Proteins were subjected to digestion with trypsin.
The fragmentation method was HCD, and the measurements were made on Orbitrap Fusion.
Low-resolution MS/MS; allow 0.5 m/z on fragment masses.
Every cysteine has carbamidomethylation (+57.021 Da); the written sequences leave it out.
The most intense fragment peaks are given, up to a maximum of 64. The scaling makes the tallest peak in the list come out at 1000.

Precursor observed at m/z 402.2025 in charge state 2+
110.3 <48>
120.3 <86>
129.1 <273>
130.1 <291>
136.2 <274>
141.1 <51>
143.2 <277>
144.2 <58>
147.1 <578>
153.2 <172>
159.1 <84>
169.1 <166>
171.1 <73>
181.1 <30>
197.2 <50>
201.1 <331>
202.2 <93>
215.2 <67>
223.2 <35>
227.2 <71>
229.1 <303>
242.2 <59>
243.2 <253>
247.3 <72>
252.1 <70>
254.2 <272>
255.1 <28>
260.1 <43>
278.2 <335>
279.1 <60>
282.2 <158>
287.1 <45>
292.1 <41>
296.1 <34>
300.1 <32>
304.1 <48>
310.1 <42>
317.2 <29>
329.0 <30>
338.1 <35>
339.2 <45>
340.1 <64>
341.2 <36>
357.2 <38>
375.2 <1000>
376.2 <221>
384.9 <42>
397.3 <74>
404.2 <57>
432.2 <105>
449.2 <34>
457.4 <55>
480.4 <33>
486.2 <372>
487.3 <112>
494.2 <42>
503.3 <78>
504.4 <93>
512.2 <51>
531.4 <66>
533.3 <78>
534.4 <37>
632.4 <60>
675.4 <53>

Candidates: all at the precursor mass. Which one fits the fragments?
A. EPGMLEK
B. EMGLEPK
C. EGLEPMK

The answer is C.

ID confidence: good
Annotated peaks: 129.1 (y1-18), 130.1 (y1-17), 147.1 (y1), 159.1 (a2), 169.1 (b2-18), 260.1 (y2-18), 278.2 (y2), 282.2 (b3-18), 357.2 (y3-18), 375.2 (y3), 376.2 (y3 iso1), 504.4 (y4)